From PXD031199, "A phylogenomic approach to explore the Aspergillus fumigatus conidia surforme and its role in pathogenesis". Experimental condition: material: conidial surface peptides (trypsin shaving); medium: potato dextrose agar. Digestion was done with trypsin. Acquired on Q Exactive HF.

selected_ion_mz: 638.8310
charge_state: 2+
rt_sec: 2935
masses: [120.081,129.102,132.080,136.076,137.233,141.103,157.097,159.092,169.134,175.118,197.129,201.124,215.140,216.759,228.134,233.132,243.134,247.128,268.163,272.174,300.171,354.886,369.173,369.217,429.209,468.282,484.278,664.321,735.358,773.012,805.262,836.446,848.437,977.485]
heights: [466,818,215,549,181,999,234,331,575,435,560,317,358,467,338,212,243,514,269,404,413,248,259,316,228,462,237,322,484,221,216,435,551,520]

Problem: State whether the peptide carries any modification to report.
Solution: No.

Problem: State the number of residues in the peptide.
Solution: Length: 11 residues.

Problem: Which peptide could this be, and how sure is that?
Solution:
1) LWELATGETTR	99%

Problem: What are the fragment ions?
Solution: 159.092 is immonium W, 175.118 is y(1)+, 272.174 is a(2)+, 300.171 is b(2)+, 429.209 is b(3)+, 664.321 is y(6)+, 735.358 is y(7)+, 848.437 is y(8)+, 977.485 is y(9)+

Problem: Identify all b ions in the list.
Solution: b2 and b3.